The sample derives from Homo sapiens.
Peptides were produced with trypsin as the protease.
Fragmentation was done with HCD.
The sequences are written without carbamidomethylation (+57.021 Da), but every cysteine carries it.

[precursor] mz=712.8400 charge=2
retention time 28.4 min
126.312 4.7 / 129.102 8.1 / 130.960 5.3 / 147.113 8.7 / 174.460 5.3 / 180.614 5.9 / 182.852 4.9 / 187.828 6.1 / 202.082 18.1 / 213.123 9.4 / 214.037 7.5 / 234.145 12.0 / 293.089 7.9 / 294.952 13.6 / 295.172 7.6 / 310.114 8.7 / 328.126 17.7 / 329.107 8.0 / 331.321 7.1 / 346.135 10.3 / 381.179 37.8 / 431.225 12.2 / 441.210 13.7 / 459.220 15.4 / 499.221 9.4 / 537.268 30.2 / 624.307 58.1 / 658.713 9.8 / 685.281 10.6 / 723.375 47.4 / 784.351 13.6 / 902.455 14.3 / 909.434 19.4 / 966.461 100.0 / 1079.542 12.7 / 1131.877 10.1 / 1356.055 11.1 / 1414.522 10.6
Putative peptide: SNSGLGGEVSGVM(+15.99)SK
ID confidence: 99%
Formula: C56H97N17O24S; Taxon: Homo sapiens
Assigned peaks:
| m/z | ion |
|---|---|
| 129.10 | y1-18 |
| 147.11 | y1 |
| 202.08 | b2 |
| 234.15 | y2 |
| 328.13 | b4-18 |
| 329.11 | b4-17 |
| 346.14 | b4 |
| 381.18 | y3 |
| 431.23 | a5 |
| 441.21 | b5-18 |
| 459.22 | b5 |
| 499.22 | b6-17 |
| 537.27 | y5 |
| 624.31 | y6 |
| 685.28 | b8-17 |
| 723.38 | y7 |
| 784.35 | b9-17 |
| 902.46 | y10-64 |
| 909.43 | y9 |
| 966.46 | y10 |
| 1079.54 | y11 |